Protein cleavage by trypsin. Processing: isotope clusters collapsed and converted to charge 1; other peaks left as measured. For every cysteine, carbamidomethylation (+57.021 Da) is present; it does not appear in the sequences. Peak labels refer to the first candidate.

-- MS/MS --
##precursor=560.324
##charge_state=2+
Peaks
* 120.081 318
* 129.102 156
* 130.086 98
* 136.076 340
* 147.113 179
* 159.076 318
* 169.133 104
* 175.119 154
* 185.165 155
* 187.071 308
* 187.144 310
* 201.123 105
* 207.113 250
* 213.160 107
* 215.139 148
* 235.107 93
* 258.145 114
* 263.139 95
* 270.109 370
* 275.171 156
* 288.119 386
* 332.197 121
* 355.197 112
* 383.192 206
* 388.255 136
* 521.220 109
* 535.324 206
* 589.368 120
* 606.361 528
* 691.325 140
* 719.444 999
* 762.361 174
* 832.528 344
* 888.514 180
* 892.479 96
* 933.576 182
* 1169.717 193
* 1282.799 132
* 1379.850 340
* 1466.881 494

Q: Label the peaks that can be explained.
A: 147.11 (y1); 275.17 (y2); 388.26 (y3); 535.32 (y4); 606.36 (y5); 719.44 (y6); 832.53 (y7); 933.58 (y8); 187.07 (b2); 288.12 (b3); 129.10 (y1-H2O); 130.09 (y1-NH3); 258.15 (y2-NH3); 270.11 (b3-H2O); 383.19 (b4-H2O); 159.08 (a2); 187.14 (int(TI-CO)); 215.14 (int(TI)); 332.20 (int(IAF)); 120.08 (immonium F)

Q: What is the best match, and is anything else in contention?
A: DATIIAFLQK
Confidence: 0.99

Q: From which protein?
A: Trihelix transcription factor GTL1-like (LOC104235479, A0A1U7XM38, Nicotiana sylvestris), residues 332 to 341; it is shared, with other genes numbering 2.

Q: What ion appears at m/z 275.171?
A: It is y2 at m/z 275.171: the last 2 residues (QK), charge 1+.